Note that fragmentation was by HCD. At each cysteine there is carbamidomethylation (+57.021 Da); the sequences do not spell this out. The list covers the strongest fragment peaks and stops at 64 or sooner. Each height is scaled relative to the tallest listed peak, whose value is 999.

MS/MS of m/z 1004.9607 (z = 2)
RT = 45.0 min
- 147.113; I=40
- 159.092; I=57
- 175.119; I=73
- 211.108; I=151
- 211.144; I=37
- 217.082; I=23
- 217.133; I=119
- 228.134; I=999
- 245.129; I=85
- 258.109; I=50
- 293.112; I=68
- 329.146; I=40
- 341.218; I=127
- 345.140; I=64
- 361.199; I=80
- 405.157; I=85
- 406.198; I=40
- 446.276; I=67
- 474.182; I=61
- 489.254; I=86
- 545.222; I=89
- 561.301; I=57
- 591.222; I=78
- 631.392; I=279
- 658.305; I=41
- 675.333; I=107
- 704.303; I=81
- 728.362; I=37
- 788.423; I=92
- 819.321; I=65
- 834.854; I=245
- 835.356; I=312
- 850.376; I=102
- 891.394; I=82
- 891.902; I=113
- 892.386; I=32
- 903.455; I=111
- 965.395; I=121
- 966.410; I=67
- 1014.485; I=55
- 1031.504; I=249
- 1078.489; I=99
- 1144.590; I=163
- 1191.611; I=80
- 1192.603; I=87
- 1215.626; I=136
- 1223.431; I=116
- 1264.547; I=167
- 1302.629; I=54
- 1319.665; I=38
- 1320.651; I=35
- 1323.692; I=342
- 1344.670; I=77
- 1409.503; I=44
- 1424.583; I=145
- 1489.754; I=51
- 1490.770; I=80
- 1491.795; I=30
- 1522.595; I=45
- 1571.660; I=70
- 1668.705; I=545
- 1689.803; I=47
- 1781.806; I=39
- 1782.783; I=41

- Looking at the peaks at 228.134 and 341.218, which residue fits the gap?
  Gap of 113.084 observed, consistent with residue mass 113.084 for leucine or isoleucine (L/I).

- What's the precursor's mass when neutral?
  The neutral mass is 2007.907 Da, from (m/z − 1.00728) × 2.

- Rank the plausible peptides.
  VQIPFCGEIDCEDWIK
Conf.: very high
Also possible: none

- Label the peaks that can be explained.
  147.113,y1
446.276,y3
561.301,y4
850.376,y6
965.395,y7
1078.489,y8
1264.547,y10
1424.583,y11
1571.660,y12
1668.705,y13
834.854,y13^2+
891.394,y14^2+
228.134,b2
341.218,b3
211.108,b2-NH3
211.144,int IP
217.133,int PF-CO
245.129,int PF
405.157,int PFC
591.222,int PFCGE
704.303,int PFCGEI
159.092,imm W
835.356,y13^2+ isotope
891.902,y14^2+ isotope